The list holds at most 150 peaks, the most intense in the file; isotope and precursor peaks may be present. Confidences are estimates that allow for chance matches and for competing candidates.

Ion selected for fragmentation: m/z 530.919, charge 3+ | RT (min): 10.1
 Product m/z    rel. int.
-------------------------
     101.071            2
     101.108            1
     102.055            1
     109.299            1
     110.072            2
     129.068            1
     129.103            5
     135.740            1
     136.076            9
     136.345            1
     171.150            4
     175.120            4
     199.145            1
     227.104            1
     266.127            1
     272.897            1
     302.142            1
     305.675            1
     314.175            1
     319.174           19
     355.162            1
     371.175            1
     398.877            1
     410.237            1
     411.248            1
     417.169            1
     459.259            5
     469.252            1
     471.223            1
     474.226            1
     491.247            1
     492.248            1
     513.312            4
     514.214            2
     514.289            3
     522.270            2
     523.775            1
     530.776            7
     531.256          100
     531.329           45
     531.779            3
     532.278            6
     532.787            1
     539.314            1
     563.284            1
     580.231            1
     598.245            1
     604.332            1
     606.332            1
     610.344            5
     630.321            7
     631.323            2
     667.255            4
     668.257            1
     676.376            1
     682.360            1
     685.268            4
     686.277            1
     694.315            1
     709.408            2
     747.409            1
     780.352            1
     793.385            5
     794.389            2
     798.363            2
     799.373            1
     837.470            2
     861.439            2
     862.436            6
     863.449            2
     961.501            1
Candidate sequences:
  HQGMSGSLYGNPNTK (strong, 90%)
Calculated monoisotopic mass: 1589.7256 Da
Intensity explained: 18%
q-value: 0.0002
Organism: Acididesulfobacillus acetoxydans
Assignments: 101.07 is Imm-Q, 101.11 is Imm-K, 110.07 is Imm-H, 129.10 is y1-H2O+, 136.08 is Imm-Y, 266.13 is b2+, 459.26 is y4+, 580.23 is b6-H2O+, 598.25 is b6+, 630.32 is y6+, 631.32 is y6+ isotope, 667.26 is b7-H2O+, 668.26 is b7-H2O+ isotope, 685.27 is b7+, 686.28 is b7+ isotope, 780.35 is b8-H2O+, 793.39 is y7+, 794.39 is y7+ isotope, 798.36 is b8+, 799.37 is b8+ isotope

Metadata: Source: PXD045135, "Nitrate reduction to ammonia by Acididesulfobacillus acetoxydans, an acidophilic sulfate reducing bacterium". Sample organism: Acididesulfobacillus acetoxydans. Sample details: strain: DSM 29876; material: cells; medium: anoxic basal medium with glycerol and yeast extract; time: mid-exponential phase; treatment: nitrate as electron acceptor (20 mM nitrate). Proteins were proteolysed with trypsin. Spectra were recorded on Orbitrap Exploris 480 using HCD fragmentation.